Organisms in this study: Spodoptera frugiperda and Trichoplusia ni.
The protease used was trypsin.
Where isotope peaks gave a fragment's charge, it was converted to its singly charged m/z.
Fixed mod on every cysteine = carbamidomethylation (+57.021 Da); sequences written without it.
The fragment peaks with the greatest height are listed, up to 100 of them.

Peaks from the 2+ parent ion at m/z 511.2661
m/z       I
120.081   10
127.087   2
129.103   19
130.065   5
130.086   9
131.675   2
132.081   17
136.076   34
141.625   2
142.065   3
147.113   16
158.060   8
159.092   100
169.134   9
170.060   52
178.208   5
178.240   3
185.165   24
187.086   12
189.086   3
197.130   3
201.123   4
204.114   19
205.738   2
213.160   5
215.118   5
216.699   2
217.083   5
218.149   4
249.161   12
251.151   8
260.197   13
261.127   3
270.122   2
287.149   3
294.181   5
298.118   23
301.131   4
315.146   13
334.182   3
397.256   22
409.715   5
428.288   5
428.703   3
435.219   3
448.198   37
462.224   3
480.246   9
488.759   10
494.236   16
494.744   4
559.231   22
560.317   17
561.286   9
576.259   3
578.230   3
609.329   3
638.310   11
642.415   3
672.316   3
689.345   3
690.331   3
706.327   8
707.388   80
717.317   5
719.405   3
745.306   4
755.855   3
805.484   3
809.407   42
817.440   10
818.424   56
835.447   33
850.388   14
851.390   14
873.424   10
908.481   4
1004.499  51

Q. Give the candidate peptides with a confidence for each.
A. WQFYHLK [99%]

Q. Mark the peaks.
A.
m/z 159.092: imm W
m/z 707.388: y5
m/z 818.424: y6-NH3
m/z 448.198: FYH internal
m/z 136.076: imm Y
m/z 835.447: y6
m/z 298.118: b2-NH3
m/z 397.256: y3
m/z 129.103: y1-H2O
m/z 560.317: y4
m/z 147.113: y1
m/z 260.197: y2
m/z 315.146: b2
m/z 120.081: imm F
m/z 561.286: FYHL internal
m/z 130.086: y1-NH3
m/z 251.151: HL internal
m/z 409.715: y6-NH3^2
m/z 301.131: YH internal
m/z 745.306: b5-NH3
m/z 576.259: QFYH internal
m/z 287.149: a2